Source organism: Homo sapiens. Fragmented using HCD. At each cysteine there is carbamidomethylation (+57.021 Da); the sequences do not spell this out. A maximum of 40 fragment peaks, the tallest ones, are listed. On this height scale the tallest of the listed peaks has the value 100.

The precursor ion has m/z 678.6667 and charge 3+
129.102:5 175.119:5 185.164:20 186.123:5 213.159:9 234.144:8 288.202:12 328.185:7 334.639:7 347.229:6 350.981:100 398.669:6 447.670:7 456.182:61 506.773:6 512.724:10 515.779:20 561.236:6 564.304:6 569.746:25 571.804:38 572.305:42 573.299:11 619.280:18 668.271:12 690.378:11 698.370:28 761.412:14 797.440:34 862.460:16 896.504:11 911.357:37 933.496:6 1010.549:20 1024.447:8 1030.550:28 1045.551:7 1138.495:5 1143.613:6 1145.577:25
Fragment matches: 234.14 is y2, 347.23 is y3, 698.37 is y6, 797.44 is y7, 896.50 is y8, 1010.55 is y9, 668.27 is b6, 334.64 is b6 2+, 398.67 is b7 2+, 911.36 is b8, 456.18 is b8 2+, 1024.45 is b9, 512.72 is b9 2+, 569.75 is b10 2+, 619.28 is b11 2+, 129.10 is y1-H2O, 447.67 is b8-NH3 2+, 561.24 is b10-NH3 2+
Match: RHDSGDQDINVVSTYISK (99%)
Modified residues: none; Molecular formula: C85H136N26O32; Calculated mass: 2032.9814 Da; Precursor mass error: -1.5 ppm; Intensity explained: 44%; Bond coverage: 9 of 17; From protein: 5'-nucleotidase (NT5E, P21589); Residues: 517-534; Taxon: Homo sapiens; Observed mass: 2032.978 Da